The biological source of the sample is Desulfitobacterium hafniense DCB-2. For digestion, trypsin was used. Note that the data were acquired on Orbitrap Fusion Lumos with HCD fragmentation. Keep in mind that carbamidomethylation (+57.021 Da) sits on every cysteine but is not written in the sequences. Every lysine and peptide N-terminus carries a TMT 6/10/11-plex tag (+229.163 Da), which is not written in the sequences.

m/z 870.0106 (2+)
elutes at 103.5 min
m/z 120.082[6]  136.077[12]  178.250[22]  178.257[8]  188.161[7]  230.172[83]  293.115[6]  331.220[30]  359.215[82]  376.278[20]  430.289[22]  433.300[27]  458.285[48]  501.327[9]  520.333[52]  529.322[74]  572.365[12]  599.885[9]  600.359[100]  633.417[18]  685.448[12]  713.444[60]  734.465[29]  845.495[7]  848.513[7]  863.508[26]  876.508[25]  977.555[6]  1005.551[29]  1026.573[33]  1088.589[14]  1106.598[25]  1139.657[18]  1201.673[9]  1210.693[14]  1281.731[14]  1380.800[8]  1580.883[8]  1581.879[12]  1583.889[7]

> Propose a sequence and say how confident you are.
{"EVAALYETISGK": "99%"}

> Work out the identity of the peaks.
136.077 imm. Y, 230.172 cleaved tag, 293.115 YE internal, 331.220 a1, 359.215 b1, 376.278 y1, 430.289 a2, 433.300 y2, 458.285 b2, 501.327 a3, 520.333 y3, 529.322 b3, 572.365 a4, 600.359 b4, 633.417 y4, 685.448 a5, 713.444 b5, 734.465 y5, 845.495 y6-18, 848.513 a6, 863.508 y6, 876.508 b6, 977.555 a7, 1005.551 b7, 1026.573 y7, 1088.589 b8-18, 1106.598 b8, 1139.657 y8, 1201.673 b9-18, 1210.693 y9, 1281.731 y10, 1380.800 y11

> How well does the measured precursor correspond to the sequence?
Calc. m/z 870.0032, error +8.5 ppm.

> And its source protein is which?
NAD-dependent epimerase/dehydratase (Dhaf_4183, B8FTU9), residues 240 to 251.